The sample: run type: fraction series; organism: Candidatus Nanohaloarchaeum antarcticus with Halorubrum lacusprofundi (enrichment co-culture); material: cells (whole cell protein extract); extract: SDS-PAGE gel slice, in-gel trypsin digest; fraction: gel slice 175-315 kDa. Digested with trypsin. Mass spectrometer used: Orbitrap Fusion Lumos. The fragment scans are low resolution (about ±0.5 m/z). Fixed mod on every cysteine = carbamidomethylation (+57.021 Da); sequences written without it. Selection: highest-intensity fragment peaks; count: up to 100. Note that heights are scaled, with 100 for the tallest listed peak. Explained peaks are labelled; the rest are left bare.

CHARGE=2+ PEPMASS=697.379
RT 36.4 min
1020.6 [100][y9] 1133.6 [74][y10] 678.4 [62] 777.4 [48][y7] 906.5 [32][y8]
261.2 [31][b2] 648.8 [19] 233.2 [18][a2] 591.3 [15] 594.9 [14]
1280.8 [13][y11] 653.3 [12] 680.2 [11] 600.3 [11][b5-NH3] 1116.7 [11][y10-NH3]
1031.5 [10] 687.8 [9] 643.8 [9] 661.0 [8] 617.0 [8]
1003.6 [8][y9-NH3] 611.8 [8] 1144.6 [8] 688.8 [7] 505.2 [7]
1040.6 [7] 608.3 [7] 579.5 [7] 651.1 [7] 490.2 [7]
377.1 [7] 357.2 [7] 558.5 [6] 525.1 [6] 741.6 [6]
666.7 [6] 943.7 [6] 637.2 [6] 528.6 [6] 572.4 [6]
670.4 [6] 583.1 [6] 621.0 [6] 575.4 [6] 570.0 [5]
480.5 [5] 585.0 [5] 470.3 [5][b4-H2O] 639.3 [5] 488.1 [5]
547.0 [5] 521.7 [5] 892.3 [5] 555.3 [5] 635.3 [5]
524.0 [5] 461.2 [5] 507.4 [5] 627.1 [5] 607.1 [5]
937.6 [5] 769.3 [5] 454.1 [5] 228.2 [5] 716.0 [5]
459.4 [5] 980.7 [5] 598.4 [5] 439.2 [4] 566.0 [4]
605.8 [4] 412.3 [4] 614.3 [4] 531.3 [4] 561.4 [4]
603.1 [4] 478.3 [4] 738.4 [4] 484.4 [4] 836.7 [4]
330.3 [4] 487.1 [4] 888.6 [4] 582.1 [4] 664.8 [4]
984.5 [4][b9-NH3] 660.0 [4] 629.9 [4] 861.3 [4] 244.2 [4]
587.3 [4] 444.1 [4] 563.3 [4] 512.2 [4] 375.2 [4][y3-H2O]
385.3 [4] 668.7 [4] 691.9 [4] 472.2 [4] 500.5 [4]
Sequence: IFINEIASLAM[Oxidation]R
ID confidence: 99%
Modified residues: oxidation on M11
Formula: C62H104N16O18S
Calculated mass: 1392.7435 Da
Matched intensity: 39%
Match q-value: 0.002
Precursor neutral mass: 1392.743 Da
Stretches of unproven order: I6-R12